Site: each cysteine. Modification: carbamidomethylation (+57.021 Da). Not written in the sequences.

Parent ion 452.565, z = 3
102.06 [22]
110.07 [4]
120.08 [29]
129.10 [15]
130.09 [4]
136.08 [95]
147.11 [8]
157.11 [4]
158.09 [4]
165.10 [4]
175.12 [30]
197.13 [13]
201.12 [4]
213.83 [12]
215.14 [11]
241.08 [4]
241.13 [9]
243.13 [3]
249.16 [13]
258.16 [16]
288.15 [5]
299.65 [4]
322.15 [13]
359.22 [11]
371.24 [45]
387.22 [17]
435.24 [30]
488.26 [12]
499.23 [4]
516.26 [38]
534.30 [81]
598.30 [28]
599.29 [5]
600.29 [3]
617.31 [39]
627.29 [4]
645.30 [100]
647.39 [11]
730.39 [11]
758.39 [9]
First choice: RMVEEIYLM[+15.9949]R (0.99)
Monoisotopic mass: 1354.6737 Da
Bond coverage: 9 of 9
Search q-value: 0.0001
Order not fixed by the main ion series: none
Peak annotations:
imm E 102.06
imm Y 136.08
y1-H2O 157.11
y1-NH3 158.09
y1 175.12
y2-CH4SO 258.16
b2 288.15
y4 2+ 299.65
y2 322.15
a3 359.22
y3-CH4SO 371.24
b3 387.22
y3 435.24
a4 488.26
b4-NH3 499.23
b4 516.26
y4-CH4SO 534.30
y4 598.30
y9 2+ 600.29
a5 617.31
b5-H2O 627.29
b5 645.30
y5-CH4SO 647.39
a6 730.39
b6 758.39

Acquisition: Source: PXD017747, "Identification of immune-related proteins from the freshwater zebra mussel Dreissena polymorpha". The sample was obtained from Dreissena polymorpha. Protein digestion was performed with trypsin. Acquisition was done on Q Exactive HF.